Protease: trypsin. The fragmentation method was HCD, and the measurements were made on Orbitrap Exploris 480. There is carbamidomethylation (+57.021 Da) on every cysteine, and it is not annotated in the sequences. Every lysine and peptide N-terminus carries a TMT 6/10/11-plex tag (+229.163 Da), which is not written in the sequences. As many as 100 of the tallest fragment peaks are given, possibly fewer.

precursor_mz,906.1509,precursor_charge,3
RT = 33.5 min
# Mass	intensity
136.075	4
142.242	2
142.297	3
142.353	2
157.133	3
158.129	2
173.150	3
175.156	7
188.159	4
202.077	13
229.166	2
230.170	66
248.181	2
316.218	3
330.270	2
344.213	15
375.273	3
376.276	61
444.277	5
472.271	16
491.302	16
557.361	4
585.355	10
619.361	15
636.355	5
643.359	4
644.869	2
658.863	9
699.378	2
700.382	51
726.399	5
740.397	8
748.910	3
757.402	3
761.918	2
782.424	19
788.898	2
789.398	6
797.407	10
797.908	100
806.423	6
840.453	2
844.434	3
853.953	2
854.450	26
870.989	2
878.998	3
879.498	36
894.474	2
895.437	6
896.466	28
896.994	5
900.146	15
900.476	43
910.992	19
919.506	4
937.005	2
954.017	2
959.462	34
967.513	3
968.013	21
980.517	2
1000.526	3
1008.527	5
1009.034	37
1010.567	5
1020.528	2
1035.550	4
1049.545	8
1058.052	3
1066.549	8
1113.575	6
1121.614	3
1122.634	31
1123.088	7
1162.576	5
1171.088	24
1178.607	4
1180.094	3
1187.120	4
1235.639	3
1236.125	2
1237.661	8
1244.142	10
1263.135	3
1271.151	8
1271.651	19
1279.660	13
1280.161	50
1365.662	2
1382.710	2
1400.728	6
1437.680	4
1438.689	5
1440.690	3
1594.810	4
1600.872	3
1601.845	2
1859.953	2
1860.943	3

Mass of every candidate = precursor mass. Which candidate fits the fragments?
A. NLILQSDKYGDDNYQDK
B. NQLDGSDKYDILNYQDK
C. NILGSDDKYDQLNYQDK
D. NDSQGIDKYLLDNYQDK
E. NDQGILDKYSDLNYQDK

Option B, NQLDGSDKYDILNYQDK. Matched fragment ions of the b and y series: 12 for A, 32 for B, 13 for C, 20 for D and 15 for E.

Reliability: firm
Marked peaks: 376.276: y1, 491.302: y2, 619.361: y3, 782.424: y4, 896.466: y5, 1122.634: y7, 1237.661: y8, 1400.728: y9, 879.498: y10++, 937.005: y11++, 980.517: y12++, 1009.034: y13++, 1066.549: y14++, 1123.088: y15++, 1187.120: y16++, 344.213: b1, 472.271: b2, 585.355: b3, 700.382: b4, 757.402: b5, 844.434: b6, 959.462: b7, 658.863: b8++, 740.397: b9++, 1594.810: b10, 797.908: b10++, 854.450: b11++, 910.992: b12++, 968.013: b13++, 1049.545: b14++, 1113.575: b15++, 1171.088: b16++, 1382.710: y9-H2O, 870.989: y10-NH3++, 1000.526: y13-NH3++, 1178.607: y16-NH3++, 788.898: b10-H2O++, 789.398: b10-NH3++, 1162.576: b16-NH3++, 316.218: a1, 444.277: a2, 557.361: a3, 900.146: prec-H2O+++, 900.476: prec-NH3+++, 636.355: DKY internal, 136.075: Y immonium, 230.170: tag ion